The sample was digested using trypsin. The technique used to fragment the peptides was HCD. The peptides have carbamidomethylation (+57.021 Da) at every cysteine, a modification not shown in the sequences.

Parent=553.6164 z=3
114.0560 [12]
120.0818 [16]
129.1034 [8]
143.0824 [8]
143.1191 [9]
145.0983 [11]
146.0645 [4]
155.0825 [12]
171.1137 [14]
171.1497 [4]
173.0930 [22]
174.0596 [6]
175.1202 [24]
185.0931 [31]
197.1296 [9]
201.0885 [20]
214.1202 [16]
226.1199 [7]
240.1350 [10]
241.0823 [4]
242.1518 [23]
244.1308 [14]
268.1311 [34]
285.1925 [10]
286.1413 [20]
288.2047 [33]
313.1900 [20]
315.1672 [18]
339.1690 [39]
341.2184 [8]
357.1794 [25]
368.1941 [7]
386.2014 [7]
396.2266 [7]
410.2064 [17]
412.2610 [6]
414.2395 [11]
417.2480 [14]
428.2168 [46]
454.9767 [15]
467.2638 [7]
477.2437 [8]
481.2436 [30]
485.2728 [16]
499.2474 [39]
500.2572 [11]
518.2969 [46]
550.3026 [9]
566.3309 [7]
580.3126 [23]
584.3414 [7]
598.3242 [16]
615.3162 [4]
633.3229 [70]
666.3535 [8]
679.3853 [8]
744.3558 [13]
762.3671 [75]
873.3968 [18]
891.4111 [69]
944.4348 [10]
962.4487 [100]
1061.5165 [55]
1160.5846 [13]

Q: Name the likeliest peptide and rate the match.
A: (ac)-AATAAAVVAEEDTELR
ID confidence: 99%

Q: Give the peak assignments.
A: y1 = 175.1202 | y2 = 288.2047 | y3 = 417.2480 | y4 = 518.2969 | y5 = 633.3229 | y6 = 762.3671 | y7 = 891.4111 | y8 = 962.4487 | y9 = 1061.5165 | y10 = 1160.5846 | b1 = 114.0560 | b2 = 185.0931 | b3 = 286.1413 | b4 = 357.1794 | b5 = 428.2168 | b7 = 598.3242 | y5-H2O = 615.3162 | y6-H2O = 744.3558 | y7-H2O = 873.3968 | y8-H2O = 944.4348 | b3-H2O = 268.1311 | b4-H2O = 339.1690 | b5-H2O = 410.2064 | b6-H2O = 481.2436 | b7-H2O = 580.3126 | b8-H2O = 679.3853 | internal-AA = 143.0824 | internal-AV-CO = 143.1191 | internal-AT-CO = 145.0983 | internal-AT-H2O = 155.0825 | internal-AV = 171.1137 | internal-AT = 173.0930 | internal-AE = 201.0885 | internal-AAA = 214.1202 | internal-ATA-H2O = 226.1199 | internal-AAV = 242.1518 | internal-ATA = 244.1308 | internal-AAAV = 313.1900 | internal-ATAA = 315.1672 | internal-AAVV = 341.2184

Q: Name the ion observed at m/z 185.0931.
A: The m/z 185.0931 peak is b2, meaning the first 2 residues (AA), charge 1+.

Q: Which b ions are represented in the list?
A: b1, b2, b3, b4, b5 and b7.